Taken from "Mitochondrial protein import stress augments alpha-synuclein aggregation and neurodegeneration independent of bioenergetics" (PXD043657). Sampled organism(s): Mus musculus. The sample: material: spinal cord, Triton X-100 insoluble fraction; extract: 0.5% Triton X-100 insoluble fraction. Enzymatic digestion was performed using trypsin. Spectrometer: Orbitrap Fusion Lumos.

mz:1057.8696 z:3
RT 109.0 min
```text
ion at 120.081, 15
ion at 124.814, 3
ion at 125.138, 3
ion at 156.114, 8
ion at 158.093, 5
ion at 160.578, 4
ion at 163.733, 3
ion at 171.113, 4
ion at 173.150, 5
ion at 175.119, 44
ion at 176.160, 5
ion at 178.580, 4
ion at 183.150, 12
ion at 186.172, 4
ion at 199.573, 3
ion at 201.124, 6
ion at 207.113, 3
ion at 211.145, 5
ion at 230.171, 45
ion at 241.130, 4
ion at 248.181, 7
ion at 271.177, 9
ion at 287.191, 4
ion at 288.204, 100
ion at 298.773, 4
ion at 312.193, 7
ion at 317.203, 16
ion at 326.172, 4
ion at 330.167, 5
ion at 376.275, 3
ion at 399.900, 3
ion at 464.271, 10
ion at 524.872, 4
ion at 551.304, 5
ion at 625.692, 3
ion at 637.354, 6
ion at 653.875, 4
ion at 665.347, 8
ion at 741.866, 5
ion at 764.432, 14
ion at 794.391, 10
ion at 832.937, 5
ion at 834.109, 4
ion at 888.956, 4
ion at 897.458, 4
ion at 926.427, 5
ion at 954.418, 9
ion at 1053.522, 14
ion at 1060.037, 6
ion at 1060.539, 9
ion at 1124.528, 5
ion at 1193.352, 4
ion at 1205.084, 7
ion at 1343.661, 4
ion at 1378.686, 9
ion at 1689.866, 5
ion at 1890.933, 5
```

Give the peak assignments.
120.081 (immonium F); 158.093 (y1-NH3); 171.113 (internal LG); 175.119 (y1); 183.150 (internal PI-CO); 211.145 (internal PI); 230.171 (whole tag); 271.177 (y2-NH3); 288.204 (y2); 312.193 (internal PIT); 317.203 (b1); 326.172 (internal PID); 330.167 (internal TLD); 464.271 (b2); 551.304 (b3); 637.354 (a4); 665.347 (b4); 741.866 (b11++); 764.432 (y6); 794.391 (b5); 897.458 (b14++); 926.427 (a6); 954.418 (b6); 1053.522 (y9); 1060.037 (b17++); 1060.539 (b17++ 13C); 1124.528 (b8); 1378.686 (y12); 1689.866 (y15)

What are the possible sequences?
- (tmt)-SFSNEC(cam)LGTTRPITPIDSSDFTLDIR	99%

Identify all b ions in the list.
b1, b2, b3, b4, b5, b6, b8, b11, b14 and b17.

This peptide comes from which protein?
Peptidyl-glycine alpha-amidating monooxygenase (Pam, P97467), residues 41 to 66.

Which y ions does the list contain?
y1, y2, y6, y9, y12 and y15.

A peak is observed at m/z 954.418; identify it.
m/z 954.418 is labelled b6, which refers to the first 6 residues (SFSNEC), charge 1+.